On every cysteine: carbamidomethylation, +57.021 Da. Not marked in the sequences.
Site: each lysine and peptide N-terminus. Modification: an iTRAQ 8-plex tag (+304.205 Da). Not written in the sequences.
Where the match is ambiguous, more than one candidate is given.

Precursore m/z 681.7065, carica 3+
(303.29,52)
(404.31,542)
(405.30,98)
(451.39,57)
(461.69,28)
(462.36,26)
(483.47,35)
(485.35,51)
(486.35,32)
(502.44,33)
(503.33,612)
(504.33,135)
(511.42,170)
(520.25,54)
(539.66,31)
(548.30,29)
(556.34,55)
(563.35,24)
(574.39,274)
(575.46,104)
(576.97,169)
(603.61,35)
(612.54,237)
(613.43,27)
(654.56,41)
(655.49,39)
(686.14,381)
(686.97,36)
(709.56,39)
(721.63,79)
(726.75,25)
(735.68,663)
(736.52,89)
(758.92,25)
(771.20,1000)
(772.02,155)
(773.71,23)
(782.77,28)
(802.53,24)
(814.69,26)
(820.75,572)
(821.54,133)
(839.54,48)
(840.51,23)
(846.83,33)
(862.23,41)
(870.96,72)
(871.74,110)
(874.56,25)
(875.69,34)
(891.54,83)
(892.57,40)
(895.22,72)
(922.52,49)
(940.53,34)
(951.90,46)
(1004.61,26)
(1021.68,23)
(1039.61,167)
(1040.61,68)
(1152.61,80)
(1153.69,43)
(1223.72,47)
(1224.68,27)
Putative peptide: EELYTVLAM(+15.99)VAVTQR
Confidence: confident
Mods: oxidation on M9
Calculated monoisotopic mass: 2042.1025 Da
Error: -2.4 ppm
Explained intensity: 77%
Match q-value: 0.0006
Protein match: Synergin gamma (Synrg, Q9JKC9)
Neutral mass: 2042.098 Da
Residues whose order the peaks leave open: E1-E2, L3-Y4, Q14-R15
Interpreted peaks: 303.29 y2+ | 404.31 y3+ | 405.30 y3+ 13C | 485.35 y4-H2O+ | 503.33 y4+ | 504.33 y4+ 13C | 556.34 y5-H2O+ | 563.35 b2+ | 574.39 y5+ | 575.46 y5+ 13C | 576.97 b7++ | 612.54 b8++ | 686.14 b9++ | 735.68 b10++ | 771.20 b11++ | 820.75 b12++ | 839.54 b4+ | 840.51 b4+ 13C | 891.54 y8+ | 892.57 y8+ 13C | 922.52 b5-H2O+ | 940.53 b5+ | 1004.61 y9+ | 1021.68 b6-H2O+ | 1039.61 b6+ | 1040.61 b6+ 13C | 1152.61 b7+ | 1153.69 b7+ 13C | 1223.72 b8+ | 1224.68 b8+ 13C

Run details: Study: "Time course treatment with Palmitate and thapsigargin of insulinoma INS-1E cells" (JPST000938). The sample derives from Rattus rattus. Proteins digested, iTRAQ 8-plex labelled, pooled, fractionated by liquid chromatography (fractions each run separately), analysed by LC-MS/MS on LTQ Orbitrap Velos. Proteins were proteolysed with trypsin. Fragment spectra were generated by CID and measured on LTQ Orbitrap Velos. Low-resolution MS/MS; allow 0.5 m/z on fragment masses.